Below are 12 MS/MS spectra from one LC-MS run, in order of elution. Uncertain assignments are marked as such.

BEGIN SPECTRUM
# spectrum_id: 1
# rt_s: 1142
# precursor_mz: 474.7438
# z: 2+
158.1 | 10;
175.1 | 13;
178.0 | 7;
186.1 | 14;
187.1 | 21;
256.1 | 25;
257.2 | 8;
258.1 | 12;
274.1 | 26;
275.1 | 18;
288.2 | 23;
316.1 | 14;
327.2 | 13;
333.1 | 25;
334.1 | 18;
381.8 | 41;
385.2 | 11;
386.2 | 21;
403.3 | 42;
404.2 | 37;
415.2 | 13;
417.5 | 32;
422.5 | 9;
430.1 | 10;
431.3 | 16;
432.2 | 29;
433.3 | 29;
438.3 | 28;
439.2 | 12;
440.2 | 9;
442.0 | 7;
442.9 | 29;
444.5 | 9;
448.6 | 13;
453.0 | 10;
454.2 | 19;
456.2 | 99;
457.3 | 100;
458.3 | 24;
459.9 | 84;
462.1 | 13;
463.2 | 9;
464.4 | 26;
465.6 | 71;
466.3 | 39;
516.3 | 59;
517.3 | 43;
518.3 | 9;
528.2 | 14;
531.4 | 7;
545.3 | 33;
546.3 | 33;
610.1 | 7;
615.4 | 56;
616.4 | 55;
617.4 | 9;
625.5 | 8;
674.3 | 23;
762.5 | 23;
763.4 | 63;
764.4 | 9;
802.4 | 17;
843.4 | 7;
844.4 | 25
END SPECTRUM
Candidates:
1. N[Deamidated]AM[Oxidation]VLQQK (prob. 0.85)
2. NAM[Oxidation]VLQ[Deamidated]QK (prob. 0.10)
Annotation for the first candidate: b2 = 187.1, y2-17 = 258.1, y2 = 275.1, b3-18 = 316.1, b3 = 334.1, y6^2 = 381.8, y3-18 = 385.2, y3-17 = 386.2, y3 = 403.3, b4-18 = 415.2, y7^2 = 417.5, b4 = 433.3, p-18^2 = 465.6, y4 = 516.3, b5-18 = 528.2, y5 = 615.4, b6 = 674.3, y6 = 762.5, b7 = 802.4

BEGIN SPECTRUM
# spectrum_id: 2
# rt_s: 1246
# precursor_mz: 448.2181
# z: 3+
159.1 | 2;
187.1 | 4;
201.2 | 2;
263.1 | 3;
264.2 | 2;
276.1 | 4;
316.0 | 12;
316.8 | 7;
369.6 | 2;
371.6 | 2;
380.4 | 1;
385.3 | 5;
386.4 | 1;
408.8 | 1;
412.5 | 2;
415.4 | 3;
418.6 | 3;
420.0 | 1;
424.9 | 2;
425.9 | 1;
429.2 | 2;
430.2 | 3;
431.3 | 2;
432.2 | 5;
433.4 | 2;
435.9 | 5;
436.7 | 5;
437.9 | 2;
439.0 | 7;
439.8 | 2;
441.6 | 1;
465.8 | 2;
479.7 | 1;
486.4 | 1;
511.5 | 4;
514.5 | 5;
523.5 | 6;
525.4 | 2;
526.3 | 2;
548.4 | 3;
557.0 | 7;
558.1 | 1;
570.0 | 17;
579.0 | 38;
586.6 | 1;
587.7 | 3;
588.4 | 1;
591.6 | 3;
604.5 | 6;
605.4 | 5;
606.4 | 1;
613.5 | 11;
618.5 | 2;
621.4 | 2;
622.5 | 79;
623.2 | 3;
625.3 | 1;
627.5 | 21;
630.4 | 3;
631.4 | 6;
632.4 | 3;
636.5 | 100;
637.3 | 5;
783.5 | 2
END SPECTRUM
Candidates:
1. VSET[Dehydrated]SDHGYPIR (prob. 0.45)
2. VSETS[Dehydrated]DHGYPIR (prob. 0.20)
3. VSETSD[Dehydrated]HGYPIR (prob. 0.15)
4. VSE[Dehydrated]TSDHGYPIR (prob. 0.05)
Annotation for the first candidate: b2 = 187.1, y3 = 385.3, y3 iso1 = 386.4, y7^2 = 429.2, y9^2 = 514.5, y4 = 548.4, y10-18^2 = 570.0, y10^2 = 579.0, y11-18^2 = 613.5, y11^2 = 622.5

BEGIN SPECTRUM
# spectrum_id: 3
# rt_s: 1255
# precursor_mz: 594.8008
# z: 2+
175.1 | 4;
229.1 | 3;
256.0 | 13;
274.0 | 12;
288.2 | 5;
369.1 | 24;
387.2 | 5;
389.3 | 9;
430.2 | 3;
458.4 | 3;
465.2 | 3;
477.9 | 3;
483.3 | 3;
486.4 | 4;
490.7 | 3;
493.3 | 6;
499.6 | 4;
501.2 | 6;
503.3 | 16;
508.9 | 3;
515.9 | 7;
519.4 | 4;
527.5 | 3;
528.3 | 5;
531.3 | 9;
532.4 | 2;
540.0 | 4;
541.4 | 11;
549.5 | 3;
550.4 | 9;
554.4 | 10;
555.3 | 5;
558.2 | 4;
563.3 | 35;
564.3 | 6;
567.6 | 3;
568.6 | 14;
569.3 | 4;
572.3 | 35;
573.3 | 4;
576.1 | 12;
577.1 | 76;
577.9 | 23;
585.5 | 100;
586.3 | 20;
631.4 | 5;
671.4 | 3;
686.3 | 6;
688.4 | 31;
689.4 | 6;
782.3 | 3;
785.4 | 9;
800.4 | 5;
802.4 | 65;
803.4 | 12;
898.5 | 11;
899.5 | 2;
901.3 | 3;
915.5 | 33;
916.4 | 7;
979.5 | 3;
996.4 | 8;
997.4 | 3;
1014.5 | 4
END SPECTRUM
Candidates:
1. [Carbamidomethyl]-DTINGQNTIR (prob. 0.75)
2. D[Carbamidomethyl]TINGQNTIR (prob. 0.15)
Annotation for the first candidate: y1 = 175.1, b2-18 = 256.0, b2 = 274.0, y2 = 288.2, b3-18 = 369.1, b3 = 387.2, y3 = 389.3, y8^2 = 458.4, b4-18 = 483.3, b4 = 501.2, y4 = 503.3, y9^2 = 508.9, b5 = 558.2, p-18^2 = 585.5, y5 = 631.4, y6-17 = 671.4, b6 = 686.3, y6 = 688.4, y6 iso1 = 689.4, b7-18 = 782.3, y7-17 = 785.4, b7 = 800.4, y7 = 802.4, y7 iso1 = 803.4, y8-17 = 898.5, y8-17 iso1 = 899.5, b8 = 901.3, y8 = 915.5, y8 iso1 = 916.4, b9 = 1014.5

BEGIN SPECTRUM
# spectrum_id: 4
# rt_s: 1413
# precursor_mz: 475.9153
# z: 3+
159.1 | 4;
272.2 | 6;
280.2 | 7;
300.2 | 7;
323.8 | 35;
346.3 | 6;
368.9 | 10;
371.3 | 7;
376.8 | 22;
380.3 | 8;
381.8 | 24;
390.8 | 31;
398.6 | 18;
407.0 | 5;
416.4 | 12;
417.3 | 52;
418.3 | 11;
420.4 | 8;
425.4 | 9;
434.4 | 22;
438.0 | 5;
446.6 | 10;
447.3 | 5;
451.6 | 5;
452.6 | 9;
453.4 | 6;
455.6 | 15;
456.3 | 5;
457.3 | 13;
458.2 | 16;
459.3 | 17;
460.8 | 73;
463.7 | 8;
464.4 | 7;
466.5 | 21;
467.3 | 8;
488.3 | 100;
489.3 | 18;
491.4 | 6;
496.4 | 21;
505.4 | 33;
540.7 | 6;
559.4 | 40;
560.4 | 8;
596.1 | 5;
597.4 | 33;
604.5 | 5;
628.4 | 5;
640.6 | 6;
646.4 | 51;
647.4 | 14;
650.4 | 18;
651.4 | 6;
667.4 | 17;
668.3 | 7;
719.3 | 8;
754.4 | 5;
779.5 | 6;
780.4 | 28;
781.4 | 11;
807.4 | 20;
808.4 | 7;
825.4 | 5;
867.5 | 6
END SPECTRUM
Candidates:
1. TLHDQ[Deamidated]ALSAAAQAK (prob. 0.95)
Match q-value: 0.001
Annotation: y6^2 = 280.2, y7^2 = 323.8, y3 = 346.3, y8^2 = 380.3, b7-18^2 = 381.8, b7^2 = 390.8, y4 = 417.3, y4 iso1 = 418.3, b8-18^2 = 425.4, b8^2 = 434.4, b9-18^2 = 460.8, y5 = 488.3, y5 iso1 = 489.3, b10-18^2 = 496.4, b10^2 = 505.4, b11^2 = 540.7, y6 = 559.4, y6 iso1 = 560.4, y12-18^2 = 597.4, y7-18 = 628.4, b13^2 = 640.6, y7 = 646.4, y7 iso1 = 647.4, b6-17 = 650.4, b6-17 iso1 = 651.4, b6 = 667.4, b6 iso1 = 668.3, b7 = 780.4, b7 iso1 = 781.4, b8 = 867.5

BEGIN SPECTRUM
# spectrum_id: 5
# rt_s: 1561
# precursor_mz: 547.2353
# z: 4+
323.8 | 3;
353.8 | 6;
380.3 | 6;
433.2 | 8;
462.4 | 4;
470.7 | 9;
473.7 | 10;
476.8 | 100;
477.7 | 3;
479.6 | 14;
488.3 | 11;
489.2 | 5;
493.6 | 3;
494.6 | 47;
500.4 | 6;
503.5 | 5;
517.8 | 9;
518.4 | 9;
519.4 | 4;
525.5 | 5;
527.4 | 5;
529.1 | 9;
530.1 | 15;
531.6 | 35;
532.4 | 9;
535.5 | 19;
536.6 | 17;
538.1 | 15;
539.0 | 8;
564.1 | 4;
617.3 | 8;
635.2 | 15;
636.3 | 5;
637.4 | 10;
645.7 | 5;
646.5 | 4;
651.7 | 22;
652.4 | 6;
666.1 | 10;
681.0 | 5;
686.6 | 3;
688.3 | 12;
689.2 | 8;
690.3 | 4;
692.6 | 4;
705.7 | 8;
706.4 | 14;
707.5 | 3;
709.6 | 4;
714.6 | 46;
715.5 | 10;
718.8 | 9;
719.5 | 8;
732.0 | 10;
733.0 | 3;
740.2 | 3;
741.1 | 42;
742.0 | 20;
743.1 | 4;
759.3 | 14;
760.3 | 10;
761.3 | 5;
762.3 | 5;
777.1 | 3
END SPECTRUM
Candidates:
1. SM[Oxidation]SELAAPGNTPSLDEVRDK and an iron(III) ion in place of three protons (+52.911 Da), position not fixed by the fragments (prob. 0.90)
Annotation: y13^3 = 476.8, y9^2 = 530.1, b5 = 617.3, y11^2 = 637.4, y18^3 = 651.7, y12^2 = 666.1, b6 = 688.3, y13^2 = 714.6, y14-18^2 or b7-18 = 741.1, b7 = 759.3

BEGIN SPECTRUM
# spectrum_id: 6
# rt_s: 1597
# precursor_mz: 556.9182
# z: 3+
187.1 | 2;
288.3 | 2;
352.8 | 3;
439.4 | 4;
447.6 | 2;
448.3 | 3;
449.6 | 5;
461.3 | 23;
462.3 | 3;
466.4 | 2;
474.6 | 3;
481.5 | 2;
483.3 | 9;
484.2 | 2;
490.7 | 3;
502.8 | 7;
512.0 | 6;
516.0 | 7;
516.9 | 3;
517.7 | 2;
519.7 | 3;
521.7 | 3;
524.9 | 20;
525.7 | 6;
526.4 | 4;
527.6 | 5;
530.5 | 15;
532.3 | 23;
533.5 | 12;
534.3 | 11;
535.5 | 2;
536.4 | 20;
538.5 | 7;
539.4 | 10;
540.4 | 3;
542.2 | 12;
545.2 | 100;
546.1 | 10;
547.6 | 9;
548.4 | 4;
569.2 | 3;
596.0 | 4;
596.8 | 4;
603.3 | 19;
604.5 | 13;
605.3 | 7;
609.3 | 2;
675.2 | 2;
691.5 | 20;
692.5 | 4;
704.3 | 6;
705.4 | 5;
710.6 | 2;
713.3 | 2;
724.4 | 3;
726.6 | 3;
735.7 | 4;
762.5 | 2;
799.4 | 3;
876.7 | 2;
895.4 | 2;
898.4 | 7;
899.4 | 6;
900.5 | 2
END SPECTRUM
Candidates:
1. QALTLADQATAAGDAAK, carrying an iron(III) ion in place of three protons (+52.911 Da) at an undetermined site (prob. 0.40)
Annotation: y8^2 = 352.8, y5 = 461.3, y5 iso1 = 462.3, b9^2 = 483.3, b10-18^2 = 524.9, y6 = 532.3, y11^2 = 536.4, y7 = 603.3, y8 = 704.3

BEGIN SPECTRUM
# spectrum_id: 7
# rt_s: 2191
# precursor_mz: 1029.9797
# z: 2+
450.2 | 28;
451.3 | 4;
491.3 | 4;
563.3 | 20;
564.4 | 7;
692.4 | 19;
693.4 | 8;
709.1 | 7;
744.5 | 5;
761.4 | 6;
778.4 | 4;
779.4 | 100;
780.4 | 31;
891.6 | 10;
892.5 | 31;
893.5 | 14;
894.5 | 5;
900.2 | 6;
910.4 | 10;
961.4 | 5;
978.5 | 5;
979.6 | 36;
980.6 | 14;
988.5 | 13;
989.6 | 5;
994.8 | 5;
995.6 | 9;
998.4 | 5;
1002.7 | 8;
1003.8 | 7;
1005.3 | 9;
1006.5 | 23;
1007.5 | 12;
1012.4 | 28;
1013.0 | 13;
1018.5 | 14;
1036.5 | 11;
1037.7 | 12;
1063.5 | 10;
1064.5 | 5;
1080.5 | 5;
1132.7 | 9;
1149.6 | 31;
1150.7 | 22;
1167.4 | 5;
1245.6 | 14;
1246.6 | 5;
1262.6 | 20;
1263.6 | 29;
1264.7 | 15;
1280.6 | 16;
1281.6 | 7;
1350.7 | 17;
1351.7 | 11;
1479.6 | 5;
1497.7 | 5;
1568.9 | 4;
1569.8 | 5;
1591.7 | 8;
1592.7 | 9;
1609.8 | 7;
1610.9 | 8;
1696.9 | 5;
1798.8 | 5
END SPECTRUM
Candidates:
1. LFDDW[Dioxidation]SNLGSISELSTSR (prob. 0.90)
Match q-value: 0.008
Annotation: y4 = 450.2, y4 iso1 = 451.3, b4 = 491.3, y5 = 563.3, y5 iso1 = 564.4, y6 = 692.4, y6 iso1 = 693.4, y7-18 = 761.4, b6-18 = 778.4, y7 = 779.4, y7 iso1 = 780.4, y8 = 892.5, y8 iso1 = 893.5, y16^2 = 900.2, b7 = 910.4, y9-18 = 961.4, y9 = 979.6, y9 iso1 = 980.6, a8 = 995.6, b8-18 = 1005.3, b8-17 = 1006.5, b8-17 iso1 = 1007.5, y10-18 = 1018.5, y10 = 1036.5, b9-17 = 1063.5, b9-17 iso1 = 1064.5, b9 = 1080.5, y11 = 1149.6, y11 iso1 = 1150.7, b10 = 1167.4, y12-18 = 1245.6, b11-18 = 1262.6, y12 = 1263.6, y12 iso1 = 1264.7, b11 = 1280.6, b11 iso1 = 1281.6, y13 = 1350.7, y13 iso1 = 1351.7, b13-17 = 1479.6, y14 = 1568.9, y14 iso1 = 1569.8, b14-18 = 1591.7, b14-17 = 1592.7, b14 = 1609.8, b14 iso1 = 1610.9, b15 = 1696.9, y16 = 1798.8

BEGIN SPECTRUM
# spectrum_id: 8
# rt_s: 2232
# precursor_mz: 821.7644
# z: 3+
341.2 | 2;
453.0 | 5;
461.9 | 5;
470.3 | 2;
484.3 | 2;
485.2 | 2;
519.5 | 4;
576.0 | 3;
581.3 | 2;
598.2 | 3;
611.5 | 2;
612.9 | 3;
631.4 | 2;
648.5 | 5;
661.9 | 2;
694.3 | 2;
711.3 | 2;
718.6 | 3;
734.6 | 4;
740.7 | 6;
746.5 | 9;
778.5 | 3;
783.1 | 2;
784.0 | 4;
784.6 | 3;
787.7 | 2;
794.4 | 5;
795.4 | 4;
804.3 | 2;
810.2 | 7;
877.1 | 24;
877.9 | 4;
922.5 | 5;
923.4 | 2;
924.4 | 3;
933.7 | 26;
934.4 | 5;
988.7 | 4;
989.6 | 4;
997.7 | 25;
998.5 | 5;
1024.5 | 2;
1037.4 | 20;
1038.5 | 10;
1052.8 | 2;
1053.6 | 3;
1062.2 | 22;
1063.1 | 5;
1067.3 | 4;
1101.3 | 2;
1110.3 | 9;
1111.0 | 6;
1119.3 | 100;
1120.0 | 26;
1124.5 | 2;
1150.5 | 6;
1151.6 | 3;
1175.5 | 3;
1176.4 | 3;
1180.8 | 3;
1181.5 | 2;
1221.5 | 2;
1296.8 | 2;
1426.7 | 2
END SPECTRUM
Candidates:
1. LLNEQLTSELTAIN[Deamidated]QYFLHSK (prob. 0.80)
2. LLNEQLTSELTAINQ[Deamidated]YFLHSK (prob. 0.15)
Annotation for the first candidate: b3 = 341.2, y7^2 = 461.9, b4 = 470.3, y4 = 484.3, b5-17 = 581.3, b5 = 598.2, y5 = 631.4, y11^2 = 661.9, b6 = 711.3, y12^2 = 718.6, y19^3 = 746.5, y13^2 = 783.1, y15^2 = 877.1, y7 = 922.5, y7 iso1 = 923.4, y16^2 = 933.7, y17^2 = 997.7, y8 = 1037.4, y8 iso1 = 1038.5, y18^2 = 1062.2, y19-18^2 = 1110.3, y19^2 = 1119.3, y20^2 = 1175.5, y10 = 1221.5, b13 = 1426.7

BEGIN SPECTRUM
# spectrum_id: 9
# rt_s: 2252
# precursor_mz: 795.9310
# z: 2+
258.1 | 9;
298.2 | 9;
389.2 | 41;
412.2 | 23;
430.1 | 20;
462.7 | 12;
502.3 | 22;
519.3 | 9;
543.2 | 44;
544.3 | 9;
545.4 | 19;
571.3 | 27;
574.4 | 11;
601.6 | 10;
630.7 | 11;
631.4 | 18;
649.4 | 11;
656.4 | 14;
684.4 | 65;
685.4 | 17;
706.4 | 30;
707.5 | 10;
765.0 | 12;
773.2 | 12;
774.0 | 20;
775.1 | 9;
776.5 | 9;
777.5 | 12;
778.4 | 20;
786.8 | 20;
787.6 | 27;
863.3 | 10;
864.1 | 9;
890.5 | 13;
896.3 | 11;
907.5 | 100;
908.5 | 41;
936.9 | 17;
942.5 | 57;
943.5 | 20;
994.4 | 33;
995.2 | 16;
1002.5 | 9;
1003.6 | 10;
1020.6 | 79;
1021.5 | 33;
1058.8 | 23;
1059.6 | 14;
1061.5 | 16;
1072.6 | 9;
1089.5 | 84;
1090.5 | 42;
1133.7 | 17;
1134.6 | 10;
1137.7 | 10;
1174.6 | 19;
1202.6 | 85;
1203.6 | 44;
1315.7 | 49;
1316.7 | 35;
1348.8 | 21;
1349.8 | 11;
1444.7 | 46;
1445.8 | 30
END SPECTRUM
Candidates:
1. M[Oxidation]LT[Dehydrated]NLINSGFILEK (prob. 0.75)
Annotation: y2-18 = 258.1, y3 = 389.2, a4 = 430.1, y4 = 502.3, a5 = 543.2, b5 = 571.3, y5-18 = 631.4, y5 = 649.4, a6 = 656.4, b6 = 684.4, b6 iso1 = 685.4, y6 = 706.4, y6 iso1 = 707.5, p-18^2 = 786.8, y8-17 = 890.5, y8 = 907.5, y8 iso1 = 908.5, b9 = 942.5, b9 iso1 = 943.5, y9-18 = 1002.5, y9-17 = 1003.6, y9 = 1020.6, y9 iso1 = 1021.5, a10 = 1061.5, b10-17 = 1072.6, b10 = 1089.5, b10 iso1 = 1090.5, y10 = 1133.7, y10 iso1 = 1134.6, a11 = 1174.6, b11 = 1202.6, b11 iso1 = 1203.6, b12 = 1315.7, b12 iso1 = 1316.7, b13 = 1444.7, b13 iso1 = 1445.8

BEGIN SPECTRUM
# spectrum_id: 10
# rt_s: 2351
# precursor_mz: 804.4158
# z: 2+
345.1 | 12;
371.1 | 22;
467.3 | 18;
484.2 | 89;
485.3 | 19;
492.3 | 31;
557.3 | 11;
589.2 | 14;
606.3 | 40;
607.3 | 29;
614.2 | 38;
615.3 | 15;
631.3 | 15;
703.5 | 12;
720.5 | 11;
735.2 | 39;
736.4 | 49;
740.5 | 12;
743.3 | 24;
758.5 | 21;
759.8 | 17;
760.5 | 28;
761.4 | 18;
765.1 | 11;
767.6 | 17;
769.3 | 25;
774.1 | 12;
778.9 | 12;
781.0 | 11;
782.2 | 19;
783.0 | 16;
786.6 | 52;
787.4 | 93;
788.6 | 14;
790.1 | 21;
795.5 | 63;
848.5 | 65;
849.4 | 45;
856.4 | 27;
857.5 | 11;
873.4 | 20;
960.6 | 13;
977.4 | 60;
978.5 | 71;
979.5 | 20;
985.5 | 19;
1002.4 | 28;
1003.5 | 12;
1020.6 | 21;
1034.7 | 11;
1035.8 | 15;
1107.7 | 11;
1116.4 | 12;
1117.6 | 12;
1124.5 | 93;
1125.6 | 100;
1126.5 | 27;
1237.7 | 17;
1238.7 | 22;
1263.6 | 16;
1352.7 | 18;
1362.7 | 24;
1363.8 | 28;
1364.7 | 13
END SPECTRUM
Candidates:
1. [Carbamidomethyl]-AGANLFELENFVAR (prob. 0.45)
Annotation: y3 = 345.1, b4 = 371.1, b5 = 484.2, b5 iso1 = 485.3, y4 = 492.3, y5 = 606.3, b6-17 = 614.2, b6-17 iso1 = 615.3, b6 = 631.3, y6 = 735.2, y13^2 = 740.5, b7-17 = 743.3, p-18^2 = 795.5, y7 = 848.5, y7 iso1 = 849.4, b8-17 = 856.4, b8-17 iso1 = 857.5, b8 = 873.4, y8 = 977.4, b9-17 = 985.5, b9 = 1002.4, b9 iso1 = 1003.5, b10 = 1116.4, y9 = 1124.5, y10 = 1237.7, b11 = 1263.6, b12 = 1362.7

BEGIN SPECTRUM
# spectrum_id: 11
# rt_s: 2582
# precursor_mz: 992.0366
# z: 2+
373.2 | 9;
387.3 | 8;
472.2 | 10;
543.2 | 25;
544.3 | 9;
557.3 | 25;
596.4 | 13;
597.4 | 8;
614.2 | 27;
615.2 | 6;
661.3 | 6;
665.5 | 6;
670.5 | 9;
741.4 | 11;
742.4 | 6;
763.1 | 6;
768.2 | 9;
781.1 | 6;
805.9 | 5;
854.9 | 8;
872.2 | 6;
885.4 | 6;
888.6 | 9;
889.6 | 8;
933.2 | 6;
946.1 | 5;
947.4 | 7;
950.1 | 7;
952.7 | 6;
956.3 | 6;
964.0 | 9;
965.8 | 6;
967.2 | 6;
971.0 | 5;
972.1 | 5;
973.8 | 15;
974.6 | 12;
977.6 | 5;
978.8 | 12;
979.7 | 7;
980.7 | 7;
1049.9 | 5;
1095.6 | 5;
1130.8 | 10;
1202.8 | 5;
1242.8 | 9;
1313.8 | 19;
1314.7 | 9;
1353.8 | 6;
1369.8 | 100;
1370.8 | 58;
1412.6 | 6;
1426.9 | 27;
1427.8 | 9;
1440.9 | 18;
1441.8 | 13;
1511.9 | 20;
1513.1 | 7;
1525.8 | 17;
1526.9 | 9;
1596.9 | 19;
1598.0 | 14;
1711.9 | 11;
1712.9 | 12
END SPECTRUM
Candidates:
1. [Carbamidomethyl]-SVEVAAPAAELFAIVADPR (prob. 0.65)
2. SVE[Carbamidomethyl]VAAPAAELFAIVADPR (prob. 0.05)
Annotation for the first candidate: b3 = 373.2, y3 = 387.3, b4 = 472.2, b5 = 543.2, b5 iso1 = 544.3, y5 = 557.3, b6-18 = 596.4, b6 = 614.2, b6 iso1 = 615.2, y6 = 670.5, y7 = 741.4, y7 iso1 = 742.4, y16^2 = 805.9, y8 = 888.6, b11 = 1095.6, y10 = 1130.8, b12 = 1242.8, b13 = 1313.8, b13 iso1 = 1314.7, y13 = 1369.8, y13 iso1 = 1370.8, b14 = 1426.9, b14 iso1 = 1427.8, y14 = 1440.9, y14 iso1 = 1441.8, y15 = 1511.9, b15 = 1525.8, b15 iso1 = 1526.9, b16 = 1596.9, b16 iso1 = 1598.0, b17 = 1711.9, b17 iso1 = 1712.9

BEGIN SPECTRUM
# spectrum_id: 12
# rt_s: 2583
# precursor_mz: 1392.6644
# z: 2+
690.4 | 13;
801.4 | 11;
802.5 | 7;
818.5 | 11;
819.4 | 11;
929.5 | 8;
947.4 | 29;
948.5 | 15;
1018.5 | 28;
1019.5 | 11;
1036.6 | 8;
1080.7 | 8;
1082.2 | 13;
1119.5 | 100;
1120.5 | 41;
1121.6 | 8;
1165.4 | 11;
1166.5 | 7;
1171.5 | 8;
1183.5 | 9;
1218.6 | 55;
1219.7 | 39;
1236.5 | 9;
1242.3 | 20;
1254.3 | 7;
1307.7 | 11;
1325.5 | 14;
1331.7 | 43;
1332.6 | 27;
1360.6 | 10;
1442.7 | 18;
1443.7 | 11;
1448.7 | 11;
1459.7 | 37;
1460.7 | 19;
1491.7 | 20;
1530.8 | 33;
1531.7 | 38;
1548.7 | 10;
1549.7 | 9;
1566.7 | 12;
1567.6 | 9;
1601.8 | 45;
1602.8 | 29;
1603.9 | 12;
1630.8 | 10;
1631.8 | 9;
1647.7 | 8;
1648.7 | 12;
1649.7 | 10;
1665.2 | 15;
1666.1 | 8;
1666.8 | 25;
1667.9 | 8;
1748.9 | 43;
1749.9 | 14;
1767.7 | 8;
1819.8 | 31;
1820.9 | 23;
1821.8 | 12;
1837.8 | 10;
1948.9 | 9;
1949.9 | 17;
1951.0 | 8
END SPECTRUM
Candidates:
1. ATEYNN[Deamidated]AAEAFAAQLVTAEQSVEDLK (prob. 0.45)
2. ATEYN[Deamidated]NAAEAFAAQLVTAEQSVEDLK (prob. 0.45)
Annotation for the first candidate: y6 = 690.4, y7-17 or y15^2 = 801.4, y7 = 818.5, b8-17 = 819.4, y8-18 = 929.5, b9-18 or y8 = 947.4, y9 = 1018.5, y10 = 1119.5, y10 iso1 = 1120.5, b11-18 = 1165.4, b11 = 1183.5, y11 = 1218.6, y11 iso1 = 1219.7, b12-18 = 1236.5, y23^2 = 1242.3, b12 = 1254.3, b13 = 1325.5, y12 = 1331.7, y12 iso1 = 1332.6, y13-17 = 1442.7, y13-17 iso1 = 1443.7, y13 = 1459.7, y13 iso1 = 1460.7, y14 = 1530.8, y14 iso1 = 1531.7, b15-18 = 1548.7, b15-18 iso1 = 1549.7, b15 = 1566.7, b15 iso1 = 1567.6, y15 = 1601.8, y15 iso1 = 1602.8, b16-18 = 1647.7, b16-17 = 1648.7, b16-17 iso1 = 1649.7, y16 = 1748.9, y16 iso1 = 1749.9, y17 or b18-18 = 1819.8, b18 = 1837.8, y18 = 1948.9, b19-17 = 1949.9, b19-17 iso1 = 1951.0

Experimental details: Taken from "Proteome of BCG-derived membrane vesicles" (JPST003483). The sample was obtained from Mycobacterium tuberculosis variant bovis BCG. The proteomes of membrane vesicles (extracellular vesicles) from Mycobacterium bovis BCG were compared between two culture conditions: static culture in Sauton's medium, used for vaccine production, and planktonic culture in Mueller-Hinton II broth. Two samples came from each condition. The sample: strain: BCG; material: membrane vesicles; extract: SDS-PAGE in-gel tryptic digest. The digesting enzyme was trypsin. The measurements were made on LTQ Orbitrap Velos Pro. Fragments were measured at unit resolution, so match them within 0.5 m/z.